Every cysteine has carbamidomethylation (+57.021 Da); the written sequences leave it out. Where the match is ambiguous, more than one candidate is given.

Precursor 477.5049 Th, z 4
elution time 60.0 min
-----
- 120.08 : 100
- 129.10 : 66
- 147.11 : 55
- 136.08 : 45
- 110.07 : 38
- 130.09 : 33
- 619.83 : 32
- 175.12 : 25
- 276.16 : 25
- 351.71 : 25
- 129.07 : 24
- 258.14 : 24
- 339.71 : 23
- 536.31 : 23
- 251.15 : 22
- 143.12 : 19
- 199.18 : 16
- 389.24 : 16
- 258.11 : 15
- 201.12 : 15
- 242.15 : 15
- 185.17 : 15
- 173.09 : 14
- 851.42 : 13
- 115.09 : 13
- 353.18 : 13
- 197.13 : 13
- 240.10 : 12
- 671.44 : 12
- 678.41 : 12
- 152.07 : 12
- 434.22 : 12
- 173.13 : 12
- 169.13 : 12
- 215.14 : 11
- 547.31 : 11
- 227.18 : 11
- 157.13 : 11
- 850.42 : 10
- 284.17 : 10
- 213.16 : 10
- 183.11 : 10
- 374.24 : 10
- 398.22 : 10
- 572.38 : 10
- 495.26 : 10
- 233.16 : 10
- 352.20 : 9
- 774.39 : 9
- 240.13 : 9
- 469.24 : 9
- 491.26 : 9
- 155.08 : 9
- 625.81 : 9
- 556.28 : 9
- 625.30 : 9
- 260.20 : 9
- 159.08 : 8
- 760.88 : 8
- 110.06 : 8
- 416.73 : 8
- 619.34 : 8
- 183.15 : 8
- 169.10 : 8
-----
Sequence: EQLQGLNDRFAVFIEK, very likely
Modifications: none | Monoisotopic mass: 1905.9949 Da | Bonds covered: 6 of 15 | Neutral mass: 1905.990 Da | Order taken from the database: E1-Q2, L3-L6, N7-V12
Fragment assignments:
-----
- 120.08 : 100 [imm F]
- 129.10 : 66 [y1-H2O]
- 147.11 : 55 [y1]
- 136.08 : 45 [unknown]
- 110.07 : 38 [unknown]
- 130.09 : 33 [y1-NH3]
- 619.83 : 32 [y10(2+)]
- 175.12 : 25 [unknown]
- 276.16 : 25 [y2]
- 351.71 : 25 [unknown]
- 129.07 : 24 [unknown]
- 258.14 : 24 [y2-H2O]
- 339.71 : 23 [unknown]
- 536.31 : 23 [y4]
- 251.15 : 22 [unknown]
- 143.12 : 19 [unknown]
- 199.18 : 16 [unknown]
- 389.24 : 16 [y3]
- 258.11 : 15 [b2]
- 201.12 : 15 [unknown]
- 242.15 : 15 [unknown]
- 185.17 : 15 [unknown]
- 173.09 : 14 [unknown]
- 851.42 : 13 [unknown]
- 115.09 : 13 [unknown]
- 353.18 : 13 [b3-H2O]
- 197.13 : 13 [unknown]
- 240.10 : 12 [b2-H2O]
- 671.44 : 12 [unknown]
- 678.41 : 12 [unknown]
- 152.07 : 12 [unknown]
- 434.22 : 12 [unknown]
- 173.13 : 12 [unknown]
- 169.13 : 12 [unknown]
- 215.14 : 11 [unknown]
- 547.31 : 11 [unknown]
- 227.18 : 11 [unknown]
- 157.13 : 11 [unknown]
- 850.42 : 10 [unknown]
- 284.17 : 10 [unknown]
- 213.16 : 10 [unknown]
- 183.11 : 10 [unknown]
- 374.24 : 10 [unknown]
- 398.22 : 10 [unknown]
- 572.38 : 10 [unknown]
- 495.26 : 10 [unknown]
- 233.16 : 10 [unknown]
- 352.20 : 9 [unknown]
- 774.39 : 9 [unknown]
- 240.13 : 9 [unknown]
- 469.24 : 9 [unknown]
- 491.26 : 9 [unknown]
- 155.08 : 9 [unknown]
- 625.81 : 9 [unknown]
- 556.28 : 9 [unknown]
- 625.30 : 9 [unknown]
- 260.20 : 9 [unknown]
- 159.08 : 8 [unknown]
- 760.88 : 8 [unknown]
- 110.06 : 8 [unknown]
- 416.73 : 8 [unknown]
- 619.34 : 8 [unknown]
- 183.15 : 8 [unknown]
- 169.10 : 8 [unknown]
-----

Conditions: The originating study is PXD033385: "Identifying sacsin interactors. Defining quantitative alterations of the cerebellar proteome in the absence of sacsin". Species listed for the study: Homo sapiens and Mus musculus. The study asks what sacsin, the protein lost in the neurodegenerative ataxia ARSACS, does in neurons. Endogenous sacsin was immunoprecipitated from SH-SY5Y cells differentiated into neurons, with SACS knockout cells as the negative control, to find its interactors. Label-free proteomics compared cerebella of 5-month-old Sacs knockout and wild-type mice (3 each, each injected twice). Sample details: strain: C57BL/6; material: cerebellum; genotype: wild type; extract: whole tissue lysate (8 M urea); method: Orbitrap Exploris 480. The peptides result from digestion with trypsin. Fragmentation was done with HCD.